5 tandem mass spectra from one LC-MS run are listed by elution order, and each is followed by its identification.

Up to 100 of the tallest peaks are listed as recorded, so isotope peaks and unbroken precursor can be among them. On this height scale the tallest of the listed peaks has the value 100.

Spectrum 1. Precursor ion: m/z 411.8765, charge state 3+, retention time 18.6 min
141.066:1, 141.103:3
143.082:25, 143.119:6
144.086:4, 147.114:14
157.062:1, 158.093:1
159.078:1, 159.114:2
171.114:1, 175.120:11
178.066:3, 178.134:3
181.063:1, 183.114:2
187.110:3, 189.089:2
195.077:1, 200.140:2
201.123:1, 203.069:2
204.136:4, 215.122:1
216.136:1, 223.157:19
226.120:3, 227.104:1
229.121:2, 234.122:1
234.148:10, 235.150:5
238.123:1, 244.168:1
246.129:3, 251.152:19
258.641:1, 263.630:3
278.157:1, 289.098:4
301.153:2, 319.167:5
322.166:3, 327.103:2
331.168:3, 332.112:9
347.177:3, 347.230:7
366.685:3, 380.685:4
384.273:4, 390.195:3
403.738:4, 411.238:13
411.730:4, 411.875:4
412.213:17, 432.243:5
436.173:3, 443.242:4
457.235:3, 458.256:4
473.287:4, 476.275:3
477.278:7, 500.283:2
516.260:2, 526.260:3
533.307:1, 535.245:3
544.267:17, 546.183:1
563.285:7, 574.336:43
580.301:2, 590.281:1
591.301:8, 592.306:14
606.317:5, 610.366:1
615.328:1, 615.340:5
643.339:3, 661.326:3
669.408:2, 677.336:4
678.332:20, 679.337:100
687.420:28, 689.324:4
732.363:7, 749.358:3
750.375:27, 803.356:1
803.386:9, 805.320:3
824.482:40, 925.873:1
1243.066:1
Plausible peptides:
#1 YRHSVC[+57.0215]INGK	90%
Elemental formula: C52H84N18O15S | Source protein: Complement factor H-related protein 5 (CFHR5, Q9BXR6) | Position in protein: 365-374
Matched peaks:
544.27  b4
147.11  y1
591.30  y5
615.34  a5
380.69  y7-NH3++
204.14  y2
263.63  b4-H2O++
187.11  y2-NH3
643.34  b5
457.24  b3
526.26  b4-H2O
229.12  b3++
301.15  y3-NH3
216.14  y4++

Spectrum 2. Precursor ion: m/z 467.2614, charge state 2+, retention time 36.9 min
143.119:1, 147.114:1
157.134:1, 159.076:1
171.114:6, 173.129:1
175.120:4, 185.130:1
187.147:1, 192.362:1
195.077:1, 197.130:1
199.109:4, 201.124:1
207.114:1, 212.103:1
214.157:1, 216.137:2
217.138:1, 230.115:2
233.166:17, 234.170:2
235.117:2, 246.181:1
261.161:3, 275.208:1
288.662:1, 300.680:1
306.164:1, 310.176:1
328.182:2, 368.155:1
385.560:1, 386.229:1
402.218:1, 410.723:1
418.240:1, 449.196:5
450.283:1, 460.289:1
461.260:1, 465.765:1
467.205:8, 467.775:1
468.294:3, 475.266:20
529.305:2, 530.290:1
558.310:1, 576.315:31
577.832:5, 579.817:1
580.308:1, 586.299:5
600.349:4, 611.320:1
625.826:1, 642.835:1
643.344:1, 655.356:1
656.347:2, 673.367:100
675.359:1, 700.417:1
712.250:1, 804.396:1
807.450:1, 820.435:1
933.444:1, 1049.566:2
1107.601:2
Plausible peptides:
#1 LFPTGGSVR	99%
Elemental formula: C42H68N12O12 | Source protein: Laminin subunit alpha-5 (LAMA5, O15230) | Position in protein: 3080-3088
Matched peaks:
673.37  y7
576.32  y6
475.27  y5
233.17  a2
171.11  internal-PT-CO
199.11  internal-PT
175.12  y1
261.16  b2
656.35  y7-NH3
234.17  a2 isotope
328.18  y7-H2O++
410.72  y8++
655.36  y7-H2O
558.31  y6-H2O
418.24  y4
820.44  y8
288.66  y6++
159.08  internal-TG

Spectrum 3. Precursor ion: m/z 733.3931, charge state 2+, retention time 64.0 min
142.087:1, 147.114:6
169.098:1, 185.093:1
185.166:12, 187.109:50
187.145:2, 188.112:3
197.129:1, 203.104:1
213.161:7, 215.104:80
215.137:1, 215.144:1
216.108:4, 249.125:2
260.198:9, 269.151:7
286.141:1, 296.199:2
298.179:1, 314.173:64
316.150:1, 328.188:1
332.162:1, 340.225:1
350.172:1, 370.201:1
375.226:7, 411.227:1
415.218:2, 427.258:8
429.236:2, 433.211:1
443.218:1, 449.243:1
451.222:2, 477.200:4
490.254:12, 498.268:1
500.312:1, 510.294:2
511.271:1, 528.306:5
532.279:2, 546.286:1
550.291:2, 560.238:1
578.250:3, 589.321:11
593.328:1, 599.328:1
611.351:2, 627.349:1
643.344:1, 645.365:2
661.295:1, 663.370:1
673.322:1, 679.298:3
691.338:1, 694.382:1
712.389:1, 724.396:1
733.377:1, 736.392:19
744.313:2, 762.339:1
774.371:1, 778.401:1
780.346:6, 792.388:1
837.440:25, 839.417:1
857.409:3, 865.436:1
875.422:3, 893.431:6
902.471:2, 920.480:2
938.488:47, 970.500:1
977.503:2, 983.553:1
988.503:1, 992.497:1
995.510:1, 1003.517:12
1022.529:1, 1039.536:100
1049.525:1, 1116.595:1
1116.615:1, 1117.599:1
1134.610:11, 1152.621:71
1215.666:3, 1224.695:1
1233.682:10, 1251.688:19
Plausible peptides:
#1 DVVLTTTFVDDIK	99%
Elemental formula: C66H108N14O23 | Source protein: Complement component C9 (C9, P02748) | Position in protein: 312-324
Matched peaks:
1039.54  y9
215.10  b2
1152.62  y10
314.17  b3
187.11  a2
938.49  y8
837.44  y7
736.39  y6
1251.69  y11
490.25  y4
185.17  internal-VL-CO
589.32  y5
1134.61  y10-H2O
1233.68  y11-H2O
260.20  y2
427.26  b4
213.16  internal-VL
375.23  y3
147.11  y1
528.31  b5
216.11  b2 isotope
477.20  internal-FVDD
188.11  a2 isotope
920.48  y8-H2O
510.29  b5-H2O
451.22  internal-TTTF
249.13  internal-TF
500.31  a5
203.10  internal-TT
724.40  p-H2O++
185.09  internal-TT-H2O
511.27  y9-H2O++
449.24  internal-TTFV
332.16  internal-TTF-H2O
712.39  b7-H2O
443.22  internal-VDDI
350.17  internal-TTF

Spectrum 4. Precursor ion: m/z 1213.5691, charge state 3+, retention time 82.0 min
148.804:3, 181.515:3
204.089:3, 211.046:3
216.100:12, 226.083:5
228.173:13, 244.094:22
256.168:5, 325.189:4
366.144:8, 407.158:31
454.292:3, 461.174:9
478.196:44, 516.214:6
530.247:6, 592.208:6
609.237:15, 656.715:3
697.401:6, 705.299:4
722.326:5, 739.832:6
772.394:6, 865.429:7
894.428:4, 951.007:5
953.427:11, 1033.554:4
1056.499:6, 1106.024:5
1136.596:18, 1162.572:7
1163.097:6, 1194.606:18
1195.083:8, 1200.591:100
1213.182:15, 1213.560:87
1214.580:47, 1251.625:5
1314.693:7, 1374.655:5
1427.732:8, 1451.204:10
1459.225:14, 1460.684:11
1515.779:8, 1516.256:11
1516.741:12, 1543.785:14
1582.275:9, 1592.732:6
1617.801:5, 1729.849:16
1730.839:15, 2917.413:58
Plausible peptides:
#1 NEYAMIGNNMITC[+57.0215]INGIWTELPM[+15.9949]C[+57.0215]VATHQLK	90%
Elemental formula: C156H248N42O48S5 | Source protein: Complement factor H-related protein 5 (CFHR5, Q9BXR6) | Position in protein: 299-329
Matched peaks:
1200.59  y10
2917.41  y25
478.20  b4
407.16  b3
244.09  b2
1136.60  y10-CH4SO
1729.85  y14
1730.84  y14 isotope
609.24  b5
216.10  a2
461.17  b4-NH3
865.43  y14++
592.21  b5-NH3
697.40  y6
772.39  y13++
226.08  b2-H2O
722.33  b6
705.30  b6-NH3

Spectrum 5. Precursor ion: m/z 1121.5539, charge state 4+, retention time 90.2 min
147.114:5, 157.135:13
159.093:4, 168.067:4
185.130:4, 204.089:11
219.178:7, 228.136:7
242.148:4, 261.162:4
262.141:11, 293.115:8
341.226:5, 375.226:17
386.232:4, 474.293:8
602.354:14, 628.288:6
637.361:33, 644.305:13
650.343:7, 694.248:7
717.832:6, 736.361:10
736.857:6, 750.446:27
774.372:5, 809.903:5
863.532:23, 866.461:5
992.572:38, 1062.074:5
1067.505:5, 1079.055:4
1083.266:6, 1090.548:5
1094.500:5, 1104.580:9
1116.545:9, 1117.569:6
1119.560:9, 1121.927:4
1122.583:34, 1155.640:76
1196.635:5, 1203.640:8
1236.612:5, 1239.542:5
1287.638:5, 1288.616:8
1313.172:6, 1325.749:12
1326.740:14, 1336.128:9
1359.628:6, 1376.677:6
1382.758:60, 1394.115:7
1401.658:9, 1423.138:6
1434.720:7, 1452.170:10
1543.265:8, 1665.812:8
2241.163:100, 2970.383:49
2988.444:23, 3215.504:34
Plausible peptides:
#1 ALPTTYEKGEYFAFLETYGTHYSSSGSLGGLYELIYVLDK	90%
Elemental formula: C210H304N44O65 | Source protein: Complement component C9 (C9, P02748) | Position in protein: 325-364
Matched peaks:
1155.64  y9
1382.76  y12
2970.38  b27-H2O
992.57  y8
3215.50  b30
637.36  y5
750.45  y6
863.53  y7
375.23  y3
157.14  a2
1325.75  y11
262.14  y2
736.36  b13++
474.29  y4
293.12  internal-YE
228.14  internal-LGG
1376.68  y25++
736.86  b13++ isotope
1090.55  b10
809.90  b14++
1236.61  y33+++
147.11  y1
185.13  b2
261.16  internal-FL

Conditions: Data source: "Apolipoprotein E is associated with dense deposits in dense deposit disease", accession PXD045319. The sample originates from Homo sapiens. Conditions of this sample: material: laser-microdissected glomeruli (FFPE kidney biopsy); clinical group: C3 glomerulonephritis. Proteolysis was carried out with trypsin.